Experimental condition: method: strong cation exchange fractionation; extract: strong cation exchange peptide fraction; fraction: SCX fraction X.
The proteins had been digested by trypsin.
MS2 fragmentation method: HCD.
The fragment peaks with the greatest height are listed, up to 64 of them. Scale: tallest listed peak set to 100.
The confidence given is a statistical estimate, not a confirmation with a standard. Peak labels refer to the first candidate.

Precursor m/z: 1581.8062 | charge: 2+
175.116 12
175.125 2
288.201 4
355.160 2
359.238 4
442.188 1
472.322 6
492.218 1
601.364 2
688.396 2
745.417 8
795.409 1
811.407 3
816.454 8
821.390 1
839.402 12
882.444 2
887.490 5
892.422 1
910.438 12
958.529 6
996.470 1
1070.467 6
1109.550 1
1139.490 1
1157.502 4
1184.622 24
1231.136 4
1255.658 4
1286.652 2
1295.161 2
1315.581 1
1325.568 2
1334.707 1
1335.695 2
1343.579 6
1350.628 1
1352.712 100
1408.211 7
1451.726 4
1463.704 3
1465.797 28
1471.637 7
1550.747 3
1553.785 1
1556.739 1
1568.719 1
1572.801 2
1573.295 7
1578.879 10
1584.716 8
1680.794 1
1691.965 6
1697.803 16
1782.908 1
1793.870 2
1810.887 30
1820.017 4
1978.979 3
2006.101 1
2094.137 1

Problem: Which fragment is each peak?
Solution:
175.12,y1 +R
288.20,y2 +L
359.24,y3 +A
472.32,y4 +L
601.36,y5 +E
688.40,y6 +S
745.42,y7 +G
816.45,y8 +A
887.49,y9 +A
958.53,y10 +A
1184.62,y12 +PE
1255.66,y13 +A
1352.71,y14 +P
1465.80,y15 +L
1578.88,y16 +L
1691.97,y17 +L
1820.02,y18 +Q
2006.10,y19 +W
1231.14,y23^2+
1295.16,y24^2+ +Q
1408.21,y26^2+ +PE
1451.73,y27^2+ +S
839.40,b7
910.44,b8 +A
1070.47,b9 +C[Carbamidomethyl]
1157.50,b10 +S
1343.58,b11 +W
1471.64,b12 +Q
1584.72,b13 +L
1697.80,b14 +L
1810.89,b15 +L
1978.98,b17 +PA
1334.71,y14-H2O
1335.70,y14-NH3
1286.65,y24-NH3^2+
821.39,b7-H2O
892.42,b8-H2O
1139.49,b10-H2O
1325.57,b11-H2O
1793.87,b15-NH3
811.41,a7
882.44,a8
1315.58,a11
1572.80,precursor-H2O^2+
1573.30,precursor-NH3^2+
355.16,internal-PEQ
442.19,internal-SPEQ
492.22,internal-PEQH

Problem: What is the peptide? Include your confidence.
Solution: {"FLSPEQHAC[Carbamidomethyl]SWQLLLPAPEAAAGSELALR": "99%"}